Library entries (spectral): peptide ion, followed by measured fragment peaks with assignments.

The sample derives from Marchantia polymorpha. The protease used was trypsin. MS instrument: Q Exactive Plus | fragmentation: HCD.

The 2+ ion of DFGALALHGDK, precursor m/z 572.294
101.0713	7	?
110.0713	40	immonium H
112.0865	6	?
115.0863	10	?
120.0808	30	immonium F
129.1022	20	y1-H2O
130.0857	9	y1-NH3
136.0753	14	?
141.1016	5	?
143.0817	14	?
143.1174	8	?
147.1125	16	y1
158.0917	11	?
169.0965	6	?
171.1125	5	?
175.0863	6	?
175.1184	75	?
183.1121	4	?
185.1643	10	?
186.0869	24	?
187.0707	5	?
200.1396	5	?
201.1222	5	?
213.1597	9	?
214.1166	12	?
215.1376	6	?
223.1543	19	int(LH-CO)
235.1069	100	a2
251.1228	5	?
251.1489	22	int(LH)
260.1963	15	?
263.1015	25	b2
271.1752	25	?
285.1548	45	y5 2+
288.2017	7	?
313.1860	32	int(GALA)
319.1604	11	y3
320.1231	37	b3
322.1863	5	int(ALH)
359.2652	5	?
362.1787	4	?
370.2439	24	?
390.2098	5	?
391.1604	16	b4
398.2383	10	?
426.2711	7	?
441.2444	15	y9 2+
456.2181	19	y4
495.2215	4	?
514.7729	6	y10 2+
537.3100	7	?
538.2983	7	?
554.3416	10	?
555.3255	29	?
569.3007	16	y5
575.2791	5	b6
640.3405	26	y6
648.3069	41	?
735.3839	7	?
753.4230	28	y7
824.4590	14	y8
881.4805	66	y9
892.3751	8	?
1005.4553	7	?
Confidence: 99%

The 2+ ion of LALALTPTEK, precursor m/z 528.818
101.0710	10	?
102.0551	13	immonium E
104.0529	6	?
120.0808	18	?
129.0660	8	?
129.1021	15	y1-H2O
130.0862	10	y1-NH3
131.0812	8	?
136.0755	16	?
141.1020	6	?
147.0762	27	?
147.1123	19	y1
157.0606	20	?
157.1332	70	a2
159.0759	7	?
159.1127	23	?
169.0968	5	?
173.1281	40	?
175.0710	23	?
175.1184	12	?
185.1281	100	b2
187.1073	20	?
199.1797	6	?
201.1229	21	?
215.1382	12	int(LT)
219.1489	6	?
228.0975	16	?
229.1177	5	?
243.1335	8	?
244.1652	5	?
253.1905	10	?
256.1647	8	int(ALA)
258.1440	5	y2-H2O
276.1543	6	y2
278.1518	11	?
282.1796	10	?
298.2124	25	b3
315.1289	6	?
341.2539	6	a4
355.7126	7	?
369.2498	10	b4
387.1897	6	?
425.2194	8	?
456.2463	9	y4-H2O
474.2554	73	y4
496.2612	9	?
520.7879	6	?
575.3024	36	y5
611.2855	15	?
627.3020	41	?
670.3797	8	y6-H2O
688.3856	53	y6
710.4126	7	?
724.3663	14	?
738.3323	6	?
741.4122	7	y7-H2O
756.3441	66	?
759.4228	68	y7
811.3984	27	?
869.4290	31	?
872.5070	39	y8
882.4343	19	?
943.5485	17	y9
956.4597	30	?
Confidence: 99%

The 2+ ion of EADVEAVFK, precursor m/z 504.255
102.0552	22	a1
120.0803	16	immonium F
127.0865	5	?
129.1021	24	y1-H2O
130.0860	18	y1-NH3
136.0756	6	?
142.1221	8	?
143.1171	4	?
147.1124	45	y1
155.0811	42	?
169.1334	12	?
173.0917	43	a2
175.1188	4	?
183.0761	42	b2-H2O
183.1487	4	?
187.1074	54	int(DV-CO)
187.1436	24	?
197.1272	5	?
201.0862	17	b2
215.1022	14	int(DV)
215.1374	13	?
229.1174	7	int(VE)
233.1280	9	?
276.1683	14	y2-H2O
294.1806	83	y2
298.1027	27	b3-H2O
300.0624	5	?
300.1548	24	int(VEA)
316.1118	4	b3
344.1447	10	int(DVE)
351.1648	8	?
369.1343	4	?
369.1760	41	?
376.1477	5	?
393.2479	23	y3
396.1994	7	?
396.7015	29	?
397.1638	19	?
399.2238	4	int(VEAV)
415.1808	23	b4
447.2218	5	int(EAVF)
447.7219	46	?
464.2863	51	y4
480.2448	4	?
481.2415	4	?
514.2466	7	?
519.2955	8	?
526.2123	12	b5-H2O
575.3195	19	y5-H2O
593.3280	100	y5
595.2696	6	?
596.2741	9	?
597.2581	8	?
634.3234	14	?
635.2443	6	?
646.2910	4	?
692.3966	26	y6
695.3417	8	?
791.3901	8	?
792.3951	21	?
797.3856	25	?
807.4216	39	y7
878.4495	8	y8
894.4400	18	?
Confidence: 99%